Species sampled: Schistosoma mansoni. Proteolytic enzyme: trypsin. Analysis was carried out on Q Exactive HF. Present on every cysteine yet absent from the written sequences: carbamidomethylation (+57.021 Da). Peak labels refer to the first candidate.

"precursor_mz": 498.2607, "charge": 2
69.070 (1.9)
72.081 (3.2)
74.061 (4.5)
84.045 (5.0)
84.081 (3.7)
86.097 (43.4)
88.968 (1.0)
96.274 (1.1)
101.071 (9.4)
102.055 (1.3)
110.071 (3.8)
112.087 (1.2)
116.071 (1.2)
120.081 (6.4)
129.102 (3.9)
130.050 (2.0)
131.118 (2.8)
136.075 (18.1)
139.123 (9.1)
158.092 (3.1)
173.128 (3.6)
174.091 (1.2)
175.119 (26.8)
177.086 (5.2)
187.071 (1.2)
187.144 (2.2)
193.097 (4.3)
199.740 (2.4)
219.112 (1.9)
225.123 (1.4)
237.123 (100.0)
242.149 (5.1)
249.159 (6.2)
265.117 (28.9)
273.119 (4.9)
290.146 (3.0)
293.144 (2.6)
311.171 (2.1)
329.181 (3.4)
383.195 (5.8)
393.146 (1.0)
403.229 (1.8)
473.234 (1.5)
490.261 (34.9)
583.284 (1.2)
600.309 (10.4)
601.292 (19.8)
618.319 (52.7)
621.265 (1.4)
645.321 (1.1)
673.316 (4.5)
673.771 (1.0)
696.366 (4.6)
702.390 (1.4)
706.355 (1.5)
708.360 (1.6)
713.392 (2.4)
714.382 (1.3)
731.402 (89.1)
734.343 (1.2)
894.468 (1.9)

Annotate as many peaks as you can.
y1 +R	175.119
y2 +D	290.146
y3 +I	403.229
y4 +S	490.261
y5 +Q	618.319
y6 +I	731.402
y7 +Y	894.468
b2 +TY	265.117
y1-NH3	158.092
y2-NH3	273.119
y4-NH3	473.234
y5-H2O	600.309
y5-NH3	601.292
y6-H2O	713.392
y6-NH3	714.382
a1	74.061
a2	237.123
internal IQ	242.149
internal IQS-H2O	311.171
internal IQS	329.181
Q-NH3 immonium	84.045
L/I immonium	86.097
Q immonium	101.071
R-NH3 immonium	112.087
Y immonium	136.075

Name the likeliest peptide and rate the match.
TYIQSIDR
Match probability: 99%